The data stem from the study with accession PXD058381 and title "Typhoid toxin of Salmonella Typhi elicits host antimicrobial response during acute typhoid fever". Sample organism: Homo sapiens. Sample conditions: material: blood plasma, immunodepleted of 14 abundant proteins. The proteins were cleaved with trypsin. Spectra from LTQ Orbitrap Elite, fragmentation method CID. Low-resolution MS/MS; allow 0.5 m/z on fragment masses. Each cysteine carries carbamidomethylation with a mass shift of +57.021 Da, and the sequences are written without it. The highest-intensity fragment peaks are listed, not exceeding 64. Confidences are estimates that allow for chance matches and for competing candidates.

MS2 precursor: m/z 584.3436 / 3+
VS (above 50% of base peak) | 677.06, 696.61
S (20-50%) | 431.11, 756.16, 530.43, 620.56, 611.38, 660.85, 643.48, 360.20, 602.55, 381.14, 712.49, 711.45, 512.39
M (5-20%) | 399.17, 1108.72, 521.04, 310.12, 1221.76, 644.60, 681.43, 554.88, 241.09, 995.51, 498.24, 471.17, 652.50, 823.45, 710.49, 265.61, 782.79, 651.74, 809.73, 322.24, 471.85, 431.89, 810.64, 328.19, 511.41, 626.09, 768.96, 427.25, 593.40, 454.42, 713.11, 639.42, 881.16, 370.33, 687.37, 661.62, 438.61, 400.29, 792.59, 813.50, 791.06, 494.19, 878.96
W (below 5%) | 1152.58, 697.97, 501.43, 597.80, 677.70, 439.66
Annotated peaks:
360.20,y3 +QGR
431.11,y4 +A
530.43,y5 +V
643.48,y6 +L
322.24,y6^2+
813.50,y8 +GL
471.17,y9^2+ +Q
521.04,y10^2+ +V
620.56,y12^2+ +QA
677.06,y13^2+ +L
712.49,y14^2+ +A
756.16,y15^2+ +S
241.09,b2 +[Formyl]-VL
328.19,b3 +S
399.17,b4 +A
711.45,b7 +LQA
995.51,b10 +VQG
498.24,b10^2+
1108.72,b11 +L
554.88,b11^2+
1221.76,b12 +L
611.38,b12^2+
660.85,b13^2+ +V
696.61,b14^2+ +A
310.12,b3-18
381.14,b4-18
602.55,b12-18^2+
512.39,b5 or y5-18
400.29,b4 13C
644.60,y6 13C
Possible sequences:
1. [Formyl]-VLSALQAVQGLLVAQGR | 0.85
Theoretical neutral mass: 1750.0101 Da
Error: -0.7 ppm
Bonds covered: 12 of 16
Taxon: Homo sapiens